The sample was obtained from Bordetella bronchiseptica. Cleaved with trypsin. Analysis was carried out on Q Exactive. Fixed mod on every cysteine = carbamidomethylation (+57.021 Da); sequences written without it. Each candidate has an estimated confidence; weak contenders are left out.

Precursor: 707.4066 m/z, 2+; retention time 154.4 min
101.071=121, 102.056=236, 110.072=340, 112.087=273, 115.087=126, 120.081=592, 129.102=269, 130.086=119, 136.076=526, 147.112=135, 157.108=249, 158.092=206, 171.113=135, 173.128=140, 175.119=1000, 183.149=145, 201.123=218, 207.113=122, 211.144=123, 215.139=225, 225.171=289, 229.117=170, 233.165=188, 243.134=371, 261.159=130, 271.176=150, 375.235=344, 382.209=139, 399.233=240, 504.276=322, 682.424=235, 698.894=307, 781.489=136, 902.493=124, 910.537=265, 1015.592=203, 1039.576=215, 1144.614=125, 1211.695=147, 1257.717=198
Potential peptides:
- RLELAVVEESLR	secure
Molecular formula: C61H108N18O20 | Monoisotopic mass: 1412.7987 Da | Mass error: -0.1 ppm | Cleavages seen: 9 of 11 | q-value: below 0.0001 | From protein: Carbonic anhydrase (cah_1, A0ABR4RKQ0) | Protein's organism: Bordetella bronchiseptica
Marked peaks:
  175.119 y1
  375.235 y3
  504.276 y4
  902.493 y8
  1144.614 y10
  1257.717 y11
  399.233 b3
  682.424 b6
  781.489 b7
  910.537 b8
  1039.576 b9
  157.108 y1-H2O
  158.092 y1-NH3
  271.176 y2-NH3
  382.209 b3-NH3
  698.894 p-NH3++
  171.113 int. AV
  173.128 int. SL-CO
  201.123 int. SL
  215.139 int. LE-CO
  229.117 int. VE
  243.134 int. LE
  102.056 immonium E
  112.087 immonium R-NH3